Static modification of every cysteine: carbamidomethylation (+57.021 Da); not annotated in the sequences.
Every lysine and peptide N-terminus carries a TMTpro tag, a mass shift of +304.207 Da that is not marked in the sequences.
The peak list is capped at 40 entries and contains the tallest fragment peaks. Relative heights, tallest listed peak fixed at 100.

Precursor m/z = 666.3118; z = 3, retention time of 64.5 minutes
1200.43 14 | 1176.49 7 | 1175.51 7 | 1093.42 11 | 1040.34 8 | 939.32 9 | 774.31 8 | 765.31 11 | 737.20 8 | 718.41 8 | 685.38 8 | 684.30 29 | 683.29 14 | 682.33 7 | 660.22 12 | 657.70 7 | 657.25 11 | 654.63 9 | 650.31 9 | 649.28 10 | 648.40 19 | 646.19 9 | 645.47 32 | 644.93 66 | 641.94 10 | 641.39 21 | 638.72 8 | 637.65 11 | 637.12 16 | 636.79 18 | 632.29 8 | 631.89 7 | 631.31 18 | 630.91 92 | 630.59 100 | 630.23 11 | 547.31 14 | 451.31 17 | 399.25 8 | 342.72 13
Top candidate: IEHICTSDNWM[Oxidation]DR
How sure: 99%
Modified residues: oxidation on M11 | Intensity explained: 34% | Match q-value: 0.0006 | Neutral mass: 1995.914 Da
Marked peaks: b3^2+ at 342.72, b4^2+ at 399.25, b2 at 547.31, b8^2+ at 630.59, y10-H2O^2+ at 648.40, y10^2+ at 657.25, b3 at 684.30, b3 13C at 685.38, y5 at 737.20, y7 at 939.32, y8 at 1040.34, y9 at 1200.43

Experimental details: The sample analysed here came from Macaca mulatta. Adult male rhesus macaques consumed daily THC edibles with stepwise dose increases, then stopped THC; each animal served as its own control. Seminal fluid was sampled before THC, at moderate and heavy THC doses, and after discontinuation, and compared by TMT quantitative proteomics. Conditions of this sample: run type: fraction series; material: seminal fluid; mixed conditions: pre-THC, moderate THC, heavy THC and post-discontinuation samples plus pooled reference. Digestion: trypsin. Run on Orbitrap Fusion. Fragments were measured at unit resolution, so match them within 0.5 m/z.